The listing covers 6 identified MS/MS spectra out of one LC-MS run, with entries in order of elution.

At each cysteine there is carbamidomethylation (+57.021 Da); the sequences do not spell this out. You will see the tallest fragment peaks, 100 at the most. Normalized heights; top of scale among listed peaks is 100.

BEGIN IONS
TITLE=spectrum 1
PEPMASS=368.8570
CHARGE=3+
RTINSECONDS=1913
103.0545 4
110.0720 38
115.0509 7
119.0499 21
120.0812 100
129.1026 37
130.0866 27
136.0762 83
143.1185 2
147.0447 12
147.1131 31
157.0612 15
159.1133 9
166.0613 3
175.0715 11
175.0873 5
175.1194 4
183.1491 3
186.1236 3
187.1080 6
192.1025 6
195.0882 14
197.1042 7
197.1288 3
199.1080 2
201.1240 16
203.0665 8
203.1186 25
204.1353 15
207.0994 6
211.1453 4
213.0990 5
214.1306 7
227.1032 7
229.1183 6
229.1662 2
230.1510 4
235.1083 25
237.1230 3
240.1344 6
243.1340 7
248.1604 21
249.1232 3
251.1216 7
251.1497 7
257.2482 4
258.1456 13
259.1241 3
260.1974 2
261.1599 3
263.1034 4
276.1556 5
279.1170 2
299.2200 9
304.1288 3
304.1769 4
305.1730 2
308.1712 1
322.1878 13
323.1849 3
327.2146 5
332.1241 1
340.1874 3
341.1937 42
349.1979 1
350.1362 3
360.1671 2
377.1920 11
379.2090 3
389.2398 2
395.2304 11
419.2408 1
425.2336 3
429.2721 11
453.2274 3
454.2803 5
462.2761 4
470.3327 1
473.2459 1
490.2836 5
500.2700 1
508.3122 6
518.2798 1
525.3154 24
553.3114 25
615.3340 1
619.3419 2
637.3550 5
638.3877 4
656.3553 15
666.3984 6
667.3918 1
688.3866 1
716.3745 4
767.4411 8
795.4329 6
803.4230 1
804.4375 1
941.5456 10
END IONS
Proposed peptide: VSDFMAIHGK
Est. probability: 0.99
PTMs: none
Protein match: P-type Cu(+) transporter (HMPREF9195_02061, A0AA87TE69)
Location: 502-511
Precursor neutral mass: 1103.549 Da
Marked peaks:
m/z 147.11: y1
m/z 204.14: y2
m/z 341.19: y3
m/z 454.28: y4
m/z 525.32: y5
m/z 656.36: y6
m/z 803.42: y7
m/z 187.11: b2
m/z 129.10: y1-H2O
m/z 130.09: y1-NH3
m/z 186.12: y2-H2O
m/z 323.18: y3-H2O
m/z 159.11: a2
m/z 308.17: int(IHG)
m/z 322.19: int(AIH)
m/z 332.12: int(SDF-H2O)
m/z 350.14: int(SDF)
m/z 379.21: int(AIHG)
m/z 453.23: int(MAIH)
m/z 110.07: immonium H
m/z 120.08: immonium F
Apparently also in the isolation window: YGRIPELEK, charge 3, m/z 368.87; its peaks: y2 276.16, b3 377.19, y3 389.24, y4 518.28, y5 615.33, b6 716.37, y8 941.55

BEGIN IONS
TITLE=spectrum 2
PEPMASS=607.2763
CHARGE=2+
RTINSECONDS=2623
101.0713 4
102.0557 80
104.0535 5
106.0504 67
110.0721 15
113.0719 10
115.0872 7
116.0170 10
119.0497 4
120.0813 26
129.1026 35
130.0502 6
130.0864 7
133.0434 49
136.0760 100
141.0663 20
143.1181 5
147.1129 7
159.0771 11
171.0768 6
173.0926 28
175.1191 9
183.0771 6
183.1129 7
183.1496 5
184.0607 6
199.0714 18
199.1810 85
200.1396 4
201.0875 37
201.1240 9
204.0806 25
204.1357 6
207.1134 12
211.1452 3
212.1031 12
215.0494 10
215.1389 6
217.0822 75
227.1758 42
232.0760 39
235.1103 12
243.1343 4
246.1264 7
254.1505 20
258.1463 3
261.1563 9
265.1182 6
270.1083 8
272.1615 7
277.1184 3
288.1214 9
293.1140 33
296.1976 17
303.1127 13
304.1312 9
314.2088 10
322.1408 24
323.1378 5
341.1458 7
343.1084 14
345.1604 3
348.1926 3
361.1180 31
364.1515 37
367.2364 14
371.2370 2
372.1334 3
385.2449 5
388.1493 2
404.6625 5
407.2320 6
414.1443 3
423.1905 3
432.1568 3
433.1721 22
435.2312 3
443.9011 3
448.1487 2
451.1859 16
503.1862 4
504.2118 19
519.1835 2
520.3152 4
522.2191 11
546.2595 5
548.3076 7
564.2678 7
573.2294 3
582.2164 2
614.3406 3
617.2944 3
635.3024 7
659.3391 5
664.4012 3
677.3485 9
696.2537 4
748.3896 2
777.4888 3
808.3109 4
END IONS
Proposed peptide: ILSAYEACAES
Est. probability: 0.99
PTMs: only the fixed ones
Protein match: Putative septation protein SpoVG (spoVG, A0AA87TER2)
Location: 76-86
Precursor neutral mass: 1212.538 Da
Marked peaks:
m/z 106.05: y1
m/z 227.18: b2
m/z 314.21: b3
m/z 385.24: b4
m/z 548.31: b5
m/z 677.35: b6
m/z 748.39: b7
m/z 217.08: y2-H2O
m/z 288.12: y3-H2O
m/z 448.15: y4-H2O
m/z 519.18: y5-H2O
m/z 296.20: b3-H2O
m/z 367.24: b4-H2O
m/z 659.34: b6-H2O
m/z 199.18: a2
m/z 520.32: a5
m/z 254.15: int(LSA-H2O)
m/z 272.16: int(LSA)
m/z 303.11: int(ACA)
m/z 304.13: int(SAY-H2O)
m/z 322.14: int(SAY)
m/z 343.11: int(EAC-H2O)
m/z 361.12: int(EAC)
m/z 364.15: int(AYE)
m/z 432.16: int(EACA)
m/z 451.19: int(SAYE)
m/z 102.06: immonium E
m/z 133.04: immonium C(cam)
m/z 136.08: immonium Y

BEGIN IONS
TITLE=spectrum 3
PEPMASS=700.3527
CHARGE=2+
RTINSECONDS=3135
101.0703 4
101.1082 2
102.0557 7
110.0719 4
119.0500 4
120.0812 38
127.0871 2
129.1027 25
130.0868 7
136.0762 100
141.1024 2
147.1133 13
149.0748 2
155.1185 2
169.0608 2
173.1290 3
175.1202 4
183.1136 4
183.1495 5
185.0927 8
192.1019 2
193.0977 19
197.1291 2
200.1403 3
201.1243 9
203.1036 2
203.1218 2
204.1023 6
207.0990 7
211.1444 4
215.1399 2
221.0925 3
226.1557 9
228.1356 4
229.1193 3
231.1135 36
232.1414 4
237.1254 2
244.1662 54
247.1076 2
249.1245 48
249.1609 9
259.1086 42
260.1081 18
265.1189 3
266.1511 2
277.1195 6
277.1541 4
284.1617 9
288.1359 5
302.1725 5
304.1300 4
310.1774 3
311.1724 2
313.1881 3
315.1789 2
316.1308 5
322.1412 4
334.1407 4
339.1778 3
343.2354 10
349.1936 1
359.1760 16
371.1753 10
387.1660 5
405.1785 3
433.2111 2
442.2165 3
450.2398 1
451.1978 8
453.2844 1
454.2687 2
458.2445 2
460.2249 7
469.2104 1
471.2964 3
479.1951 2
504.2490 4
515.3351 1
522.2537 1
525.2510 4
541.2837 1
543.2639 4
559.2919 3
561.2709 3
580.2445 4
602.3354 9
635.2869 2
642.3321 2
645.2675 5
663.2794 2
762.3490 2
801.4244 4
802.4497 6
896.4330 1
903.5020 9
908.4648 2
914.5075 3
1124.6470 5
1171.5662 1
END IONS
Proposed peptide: EFGYTTVMQVPK
Est. probability: 0.99
PTMs: none
Protein match: Large ribosomal subunit protein uL5 (rplE, A0AA87TFT1)
Location: 23-34
Precursor neutral mass: 1398.691 Da
Marked peaks:
m/z 147.11: y1
m/z 244.17: y2
m/z 343.24: y3
m/z 471.30: y4
m/z 602.34: y5
m/z 802.45: y7
m/z 903.50: y8
m/z 277.12: b2
m/z 334.14: b3
m/z 129.10: y1-H2O
m/z 130.09: y1-NH3
m/z 226.16: y2-H2O
m/z 453.28: y4-H2O
m/z 454.27: y4-NH3
m/z 259.11: b2-H2O
m/z 316.13: b3-H2O
m/z 479.20: b4-H2O
m/z 580.24: b5-H2O
m/z 102.06: a1
m/z 249.12: a2
m/z 173.13: int(TV-CO)
m/z 183.11: int(TV-H2O)
m/z 185.09: int(TT-H2O)
m/z 193.10: int(GY-CO)
m/z 197.13: int(VP)
m/z 200.14: int(QV-CO)
m/z 201.12: int(TV)
m/z 203.10: int(TT)
m/z 221.09: int(GY)
m/z 228.14: int(QV)
m/z 237.13: int(YT-CO)
m/z 247.11: int(YT-H2O)
m/z 260.11: int(MQ)
m/z 265.12: int(YT)
m/z 284.16: int(TTV-H2O)
m/z 302.17: int(TTV)
m/z 304.13: int(GYT-H2O)
m/z 322.14: int(GYT)
m/z 359.18: int(VMQ)
m/z 433.21: int(TTVM)
m/z 458.24: int(VMQV)
m/z 460.22: int(TVMQ)
m/z 469.21: int(FGYT)
m/z 101.07: immonium Q
m/z 101.11: immonium K
m/z 120.08: immonium F
m/z 136.08: immonium Y

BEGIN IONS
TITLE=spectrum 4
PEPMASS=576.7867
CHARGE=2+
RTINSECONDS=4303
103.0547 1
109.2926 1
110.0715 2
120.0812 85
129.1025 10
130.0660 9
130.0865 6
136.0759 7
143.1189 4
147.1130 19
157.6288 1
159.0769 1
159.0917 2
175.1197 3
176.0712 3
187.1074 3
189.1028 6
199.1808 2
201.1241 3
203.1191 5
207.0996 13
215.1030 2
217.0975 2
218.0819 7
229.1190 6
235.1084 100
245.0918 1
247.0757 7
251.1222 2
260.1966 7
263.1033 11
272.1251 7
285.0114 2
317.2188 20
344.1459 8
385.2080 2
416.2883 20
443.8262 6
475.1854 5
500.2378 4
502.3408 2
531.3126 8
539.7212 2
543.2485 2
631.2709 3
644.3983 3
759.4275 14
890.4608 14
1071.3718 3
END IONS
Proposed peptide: DFMDLDVGLK
Est. probability: 0.99
PTMs: none
Protein match: Major surface protein (HMPREF9195_00983, A0AA87NTL4)
Location: 174-183
Precursor neutral mass: 1151.559 Da
Marked peaks:
m/z 147.11: y1
m/z 260.20: y2
m/z 317.22: y3
m/z 416.29: y4
m/z 531.31: y5
m/z 644.40: y6
m/z 759.43: y7
m/z 890.46: y8
m/z 263.10: b2
m/z 129.10: y1-H2O
m/z 130.09: y1-NH3
m/z 245.09: b2-H2O
m/z 235.11: a2
m/z 187.11: int(DV-CO)
m/z 201.12: int(DL-CO)
m/z 215.10: int(DV)
m/z 229.12: int(DL)
m/z 247.08: int(MD)
m/z 272.13: int(DVG)
m/z 344.15: int(DLD)
m/z 385.21: int(LDVG)
m/z 475.19: int(MDLD)
m/z 120.08: immonium F

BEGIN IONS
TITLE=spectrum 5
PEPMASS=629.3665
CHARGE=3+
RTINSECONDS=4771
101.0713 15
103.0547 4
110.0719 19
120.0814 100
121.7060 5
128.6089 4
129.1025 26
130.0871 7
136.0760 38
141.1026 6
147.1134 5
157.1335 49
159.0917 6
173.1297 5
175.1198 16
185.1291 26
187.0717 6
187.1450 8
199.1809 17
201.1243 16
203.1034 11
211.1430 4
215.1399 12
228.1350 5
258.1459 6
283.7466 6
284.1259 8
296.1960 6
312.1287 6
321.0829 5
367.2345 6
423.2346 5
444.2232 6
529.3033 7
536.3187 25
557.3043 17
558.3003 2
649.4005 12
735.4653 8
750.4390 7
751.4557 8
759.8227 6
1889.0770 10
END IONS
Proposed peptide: AILSLINPADQTLLFTR
Est. probability: 0.90
PTMs: none
Protein match: ParB-like partition protein (HMPREF9195_00251, A0AA87NSZ4)
Location: 227-243
Precursor neutral mass: 1885.078 Da
Marked peaks:
m/z 175.12: y1
m/z 423.23: y3
m/z 536.32: y4
m/z 649.40: y5
m/z 750.44: y6
m/z 185.13: b2
m/z 367.23: b4-H2O
m/z 157.13: a2
m/z 173.13: int(LS-CO)
m/z 187.07: int(AD)
m/z 187.15: int(TL-CO)
m/z 201.12: int(LS)
m/z 215.14: int(TL)
m/z 228.14: int(IN)
m/z 284.13: int(PAD)
m/z 101.07: immonium Q
m/z 120.08: immonium F

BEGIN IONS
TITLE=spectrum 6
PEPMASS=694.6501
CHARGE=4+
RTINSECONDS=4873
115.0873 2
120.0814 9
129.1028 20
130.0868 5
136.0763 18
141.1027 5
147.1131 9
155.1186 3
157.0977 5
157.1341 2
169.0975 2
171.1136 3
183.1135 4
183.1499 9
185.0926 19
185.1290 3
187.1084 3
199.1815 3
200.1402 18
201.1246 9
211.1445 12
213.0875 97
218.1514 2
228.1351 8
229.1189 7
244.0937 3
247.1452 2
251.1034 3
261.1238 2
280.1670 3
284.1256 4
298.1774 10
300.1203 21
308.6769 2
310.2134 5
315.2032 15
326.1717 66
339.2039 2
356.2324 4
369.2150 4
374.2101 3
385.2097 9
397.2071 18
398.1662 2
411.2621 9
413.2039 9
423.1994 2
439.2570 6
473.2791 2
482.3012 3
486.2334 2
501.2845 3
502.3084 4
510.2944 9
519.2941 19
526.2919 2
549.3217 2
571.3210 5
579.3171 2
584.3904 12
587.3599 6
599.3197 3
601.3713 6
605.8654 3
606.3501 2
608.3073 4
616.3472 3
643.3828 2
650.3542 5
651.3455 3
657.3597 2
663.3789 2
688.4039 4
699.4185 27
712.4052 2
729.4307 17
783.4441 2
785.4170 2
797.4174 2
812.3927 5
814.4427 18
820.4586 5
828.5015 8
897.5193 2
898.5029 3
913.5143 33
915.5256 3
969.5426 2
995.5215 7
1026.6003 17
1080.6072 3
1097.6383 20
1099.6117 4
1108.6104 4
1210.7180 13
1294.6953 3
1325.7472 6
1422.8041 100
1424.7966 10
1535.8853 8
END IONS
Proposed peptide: NIKYPLVSPDIIPDIAIVDDRIPAK
Est. probability: 0.99
PTMs: none
Precursor neutral mass: 2774.571 Da
Marked peaks:
m/z 147.11: y1
m/z 218.15: y2
m/z 315.20: y3
m/z 584.39: y5
m/z 699.42: y6
m/z 814.44: y7
m/z 913.51: y8
m/z 1026.60: y9
m/z 1097.64: y10
m/z 549.32: y10 2+
m/z 1210.72: y11
m/z 605.87: y11 2+
m/z 1325.75: y12
m/z 663.38: y12 2+
m/z 1422.80: y13
m/z 1535.89: y14
m/z 1080.61: y20 2+
m/z 228.14: b2
m/z 356.23: b3
m/z 519.29: b4
m/z 616.35: b5
m/z 308.68: b5 2+
m/z 729.43: b6
m/z 828.50: b7
m/z 915.53: b8
m/z 783.44: b14 2+
m/z 129.10: y1-H2O
m/z 130.09: y1-NH3
m/z 201.12: y2-NH3
m/z 298.18: y3-NH3
m/z 411.26: y4-NH3
m/z 797.42: y7-NH3
m/z 339.20: b3-NH3
m/z 501.28: b4-H2O
m/z 599.32: b5-NH3
m/z 712.41: b6-NH3
m/z 897.52: b8-H2O
m/z 898.50: b8-NH3
m/z 200.14: a2
m/z 141.10: int(PA-CO)
m/z 157.10: int(SP-CO)
m/z 157.13: int(IA-CO)
m/z 169.10: int(PA)
m/z 183.15: int(PL-CO)
m/z 185.09: int(SP)
m/z 185.13: int(IA)
m/z 187.11: int(VS)
m/z 211.14: int(PL)
m/z 213.09: int(PD)
m/z 229.12: int(DI)
m/z 261.12: int(YP)
m/z 300.12: int(SPD)
m/z 310.21: int(PLV)
m/z 326.17: int(PDI)
m/z 374.21: int(YPL)
m/z 397.21: int(PDIA)
m/z 413.20: int(SPDI)
m/z 439.26: int(PDII)
m/z 473.28: int(YPLV)
m/z 486.23: int(VDDR)
m/z 502.31: int(IKYP)
m/z 510.29: int(PDIAI)
m/z 136.08: immonium Y

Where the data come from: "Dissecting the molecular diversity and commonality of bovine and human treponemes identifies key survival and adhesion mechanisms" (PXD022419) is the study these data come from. Protein cleavage by trypsin. Data were collected on Q Exactive.